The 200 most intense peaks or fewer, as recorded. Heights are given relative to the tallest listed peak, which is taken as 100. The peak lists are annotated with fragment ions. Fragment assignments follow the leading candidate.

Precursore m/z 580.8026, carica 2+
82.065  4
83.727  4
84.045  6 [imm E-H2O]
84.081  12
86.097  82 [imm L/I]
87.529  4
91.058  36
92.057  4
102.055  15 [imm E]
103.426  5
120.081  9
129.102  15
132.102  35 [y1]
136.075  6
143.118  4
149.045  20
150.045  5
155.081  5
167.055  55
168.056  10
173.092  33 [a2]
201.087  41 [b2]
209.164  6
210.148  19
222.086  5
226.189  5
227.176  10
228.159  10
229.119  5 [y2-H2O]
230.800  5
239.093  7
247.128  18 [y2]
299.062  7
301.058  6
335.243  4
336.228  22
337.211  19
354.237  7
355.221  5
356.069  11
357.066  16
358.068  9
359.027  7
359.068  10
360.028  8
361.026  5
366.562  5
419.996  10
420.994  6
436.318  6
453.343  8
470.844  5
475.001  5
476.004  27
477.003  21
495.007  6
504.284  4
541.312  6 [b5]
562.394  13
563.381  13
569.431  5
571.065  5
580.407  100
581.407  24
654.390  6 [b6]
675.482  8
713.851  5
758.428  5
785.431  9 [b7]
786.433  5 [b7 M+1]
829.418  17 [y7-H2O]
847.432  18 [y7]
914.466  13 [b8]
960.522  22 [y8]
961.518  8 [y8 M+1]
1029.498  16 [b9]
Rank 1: AEIARLMEDL
ID confidence: high, 99%
Chemical formula: C49H85N13O17S | Precursor mass error: -0.1 ppm | Share of listed intensity explained: 34% | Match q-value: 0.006 | Source protein: Protein S100-A6 (S100A6, P06703) | Position in protein: 51-60 | Organism: Homo sapiens | Neutral mass: 1159.591 Da

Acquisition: Organism: Homo sapiens. The sample: material: kidney tumour tissue; clinical group: renal cell carcinoma; extract: HLA class I immunopeptides (W6/32 immunoprecipitation); fraction: 8. Note that the peptides were measured with no protease digestion. Acquisition instrument: Q Exactive HF.